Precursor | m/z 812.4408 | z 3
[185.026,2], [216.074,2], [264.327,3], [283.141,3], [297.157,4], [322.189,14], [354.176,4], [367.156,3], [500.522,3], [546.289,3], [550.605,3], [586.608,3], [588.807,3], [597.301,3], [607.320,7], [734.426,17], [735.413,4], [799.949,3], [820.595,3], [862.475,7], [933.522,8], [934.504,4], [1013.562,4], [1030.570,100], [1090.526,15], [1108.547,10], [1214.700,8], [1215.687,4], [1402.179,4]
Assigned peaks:
y2 +FR 322.189
y6 734.426
y7 +Q 862.475
y8 +A 933.522
y9 +P 1030.570
y11 +AL 1214.700
b4 283.141
b8 607.320
b13 1108.547
b13-H2O 1090.526
int(PAQ) 297.157
Call: AGPGPGGLQSGQTIALPAQGLIEFR
Est. probability: 0.90
Monoisotopic mass: 2434.2969 Da
Mass error: +1.5 ppm
Explained intensity: 76%
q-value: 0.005
Taxon: Homo sapiens
Precursor neutral mass: 2434.301 Da
Residues the ladder does not order: A1-G4, P5-L8, Q9-T13, A15-L16, G20-E23, F24-R25

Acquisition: The sample is from Homo sapiens. Sample details: strain: Jurkat Flp-In T-REx; material: GFP-trap immunoprecipitate from cell lysate. For digestion, trypsin was used. Run on Q Exactive. Note that fragments of known charge are reported as if singly charged.